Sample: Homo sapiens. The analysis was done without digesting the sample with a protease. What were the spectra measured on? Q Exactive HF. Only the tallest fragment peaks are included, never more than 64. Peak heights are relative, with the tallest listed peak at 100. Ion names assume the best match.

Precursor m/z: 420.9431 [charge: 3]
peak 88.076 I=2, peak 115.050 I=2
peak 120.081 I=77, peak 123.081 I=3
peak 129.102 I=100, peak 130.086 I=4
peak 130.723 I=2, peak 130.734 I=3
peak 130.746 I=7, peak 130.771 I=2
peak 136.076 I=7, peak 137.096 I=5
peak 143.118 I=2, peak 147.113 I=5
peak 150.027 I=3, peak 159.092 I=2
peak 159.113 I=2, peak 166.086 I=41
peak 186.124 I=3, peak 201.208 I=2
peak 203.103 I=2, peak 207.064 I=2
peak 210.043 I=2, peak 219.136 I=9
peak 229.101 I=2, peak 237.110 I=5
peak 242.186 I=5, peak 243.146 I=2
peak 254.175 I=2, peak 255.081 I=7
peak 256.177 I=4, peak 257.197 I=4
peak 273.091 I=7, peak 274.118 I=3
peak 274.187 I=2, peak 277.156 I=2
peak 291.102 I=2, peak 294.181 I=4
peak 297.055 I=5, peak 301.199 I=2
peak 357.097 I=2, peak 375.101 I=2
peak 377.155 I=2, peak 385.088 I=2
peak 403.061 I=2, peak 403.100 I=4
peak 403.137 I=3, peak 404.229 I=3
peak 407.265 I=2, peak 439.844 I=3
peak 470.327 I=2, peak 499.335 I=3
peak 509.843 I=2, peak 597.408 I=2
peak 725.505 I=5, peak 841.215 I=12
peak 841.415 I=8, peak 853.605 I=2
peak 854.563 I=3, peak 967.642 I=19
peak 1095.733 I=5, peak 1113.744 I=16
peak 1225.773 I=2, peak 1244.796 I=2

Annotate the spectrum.
115.050: b2, 120.081: immonium F, 166.086: y1, 186.124: b4++, 243.146: b3, 277.156: y2-NH3, 294.181: y2, 407.265: y3, 499.335: b5, 509.843: y8++, 854.563: b8, 967.642: b9, 1095.733: b10

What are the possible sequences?
1. GGKKKKQVLKF - almost certain

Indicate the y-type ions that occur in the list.
y1, y2, y3 and y8.

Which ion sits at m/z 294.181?
For m/z 294.181, the assignment is y2: the last 2 residues (KF), charge 1+.

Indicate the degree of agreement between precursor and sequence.
Error in ppm: -0.2 (calculated m/z 420.9432).